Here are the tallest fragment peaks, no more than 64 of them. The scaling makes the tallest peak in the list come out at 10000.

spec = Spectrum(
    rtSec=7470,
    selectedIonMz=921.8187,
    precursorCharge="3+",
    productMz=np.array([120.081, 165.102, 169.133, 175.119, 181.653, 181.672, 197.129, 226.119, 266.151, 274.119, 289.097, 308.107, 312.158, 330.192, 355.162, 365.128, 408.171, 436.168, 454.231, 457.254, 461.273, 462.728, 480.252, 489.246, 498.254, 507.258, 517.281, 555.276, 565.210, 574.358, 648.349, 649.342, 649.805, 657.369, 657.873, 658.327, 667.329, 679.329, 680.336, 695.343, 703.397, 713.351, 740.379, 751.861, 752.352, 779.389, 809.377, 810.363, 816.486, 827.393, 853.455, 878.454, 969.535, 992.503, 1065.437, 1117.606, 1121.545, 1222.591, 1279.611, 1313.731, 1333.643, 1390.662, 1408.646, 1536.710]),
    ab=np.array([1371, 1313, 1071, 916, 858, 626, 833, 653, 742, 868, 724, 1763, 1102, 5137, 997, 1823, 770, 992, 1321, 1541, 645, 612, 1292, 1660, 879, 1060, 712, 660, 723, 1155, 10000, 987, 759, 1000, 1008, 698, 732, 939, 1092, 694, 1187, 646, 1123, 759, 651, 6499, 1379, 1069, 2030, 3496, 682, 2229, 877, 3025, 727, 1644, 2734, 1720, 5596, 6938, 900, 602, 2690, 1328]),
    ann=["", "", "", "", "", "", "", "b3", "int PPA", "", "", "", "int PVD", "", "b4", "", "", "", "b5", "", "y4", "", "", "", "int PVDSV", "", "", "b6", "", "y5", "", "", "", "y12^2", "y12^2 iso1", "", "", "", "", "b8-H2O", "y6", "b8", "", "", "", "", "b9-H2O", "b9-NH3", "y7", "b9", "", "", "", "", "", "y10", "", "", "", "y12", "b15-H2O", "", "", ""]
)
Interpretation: PAGEVTGTNPPAGTTVPVDSVIELQVSK
Estimated confidence: 90%
Modifications: none | Monoisotopic mass: 2762.4338 Da | Protein match: Serine/threonine-protein kinase PknB (pknB, P9WI81) | Location: 530-557 | Observed mass: 2762.434 Da | Order not shown by the fragments: P1-G3, G7-T8, P10-V16, P17-V18, D19-V21, Q25-K28

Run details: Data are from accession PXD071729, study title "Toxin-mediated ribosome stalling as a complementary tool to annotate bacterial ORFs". Source organism: Mycobacterium tuberculosis H37Rv. The study uses induction of the ribosome-stalling toxin VapC4 in Mycobacterium tuberculosis to find newly synthesized proteins and help annotate open reading frames. A vapC4 expression plasmid was induced (or not) with anhydrotetracycline in a parental strain and a vapBC4 deletion strain, and nascent proteins were labelled and enriched. The proteins had been digested by trypsin. Instrument | Orbitrap Eclipse.